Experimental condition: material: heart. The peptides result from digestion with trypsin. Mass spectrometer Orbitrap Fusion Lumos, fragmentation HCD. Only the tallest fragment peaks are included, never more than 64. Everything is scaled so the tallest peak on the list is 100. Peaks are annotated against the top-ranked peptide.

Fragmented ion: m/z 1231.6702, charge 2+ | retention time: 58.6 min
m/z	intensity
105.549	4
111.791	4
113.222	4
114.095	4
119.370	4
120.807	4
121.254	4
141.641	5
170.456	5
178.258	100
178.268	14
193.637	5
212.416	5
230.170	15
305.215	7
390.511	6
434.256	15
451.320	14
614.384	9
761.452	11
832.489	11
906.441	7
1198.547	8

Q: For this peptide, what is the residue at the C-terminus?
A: Lysine, K.

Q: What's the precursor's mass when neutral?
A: It is 2461.326 Da, since (m/z − 1.00728) × 2 gives that value.

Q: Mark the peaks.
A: 305.215 whole tag; 434.256 b1; 451.320 y1; 614.384 y2; 761.452 y3; 832.489 y4; 906.441 b5; 1198.547 b7

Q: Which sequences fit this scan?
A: {"[+304.2071]-EVEEDEYK[+304.2071]AFYK[+304.2071]": "99%"}

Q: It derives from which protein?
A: Endoplasmin (Hsp90b1, P08113), residues 349 to 360.